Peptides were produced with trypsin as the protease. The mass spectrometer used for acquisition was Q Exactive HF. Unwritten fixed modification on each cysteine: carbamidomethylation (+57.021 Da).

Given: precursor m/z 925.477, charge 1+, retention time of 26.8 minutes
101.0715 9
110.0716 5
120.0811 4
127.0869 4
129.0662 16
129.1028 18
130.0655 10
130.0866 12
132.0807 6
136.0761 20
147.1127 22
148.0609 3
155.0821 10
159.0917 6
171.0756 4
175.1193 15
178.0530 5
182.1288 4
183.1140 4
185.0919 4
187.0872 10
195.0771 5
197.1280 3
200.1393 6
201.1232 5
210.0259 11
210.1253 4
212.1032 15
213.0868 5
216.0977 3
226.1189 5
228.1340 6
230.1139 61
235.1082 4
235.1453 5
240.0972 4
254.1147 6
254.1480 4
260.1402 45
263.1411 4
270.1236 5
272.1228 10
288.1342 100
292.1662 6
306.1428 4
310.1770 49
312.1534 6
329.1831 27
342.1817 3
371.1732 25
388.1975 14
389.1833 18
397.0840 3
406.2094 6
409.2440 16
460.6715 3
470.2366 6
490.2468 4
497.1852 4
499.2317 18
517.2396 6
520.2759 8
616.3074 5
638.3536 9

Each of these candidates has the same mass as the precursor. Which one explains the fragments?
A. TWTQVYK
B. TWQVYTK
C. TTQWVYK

Option A: TWTQVYK.

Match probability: 99%
Annotated peaks:
  147.11 y(1)
  310.18 y(2)
  409.24 y(3)
  638.35 y(5)
  288.13 b(2)
  389.18 b(3)
  517.24 b(4)
  616.31 b(5)
  129.10 y(1)-H2O
  292.17 y(2)-H2O
  520.28 y(4)-NH3
  499.23 b(4)-H2O
  260.14 a(2)
  200.14 int QV-CO
  212.10 int TQ-H2O
  228.13 int QV
  230.11 int TQ
  235.15 int VY-CO
  263.14 int VY
  329.18 int TQV
  101.07 Imm-Q
  136.08 Imm-Y
  159.09 Imm-W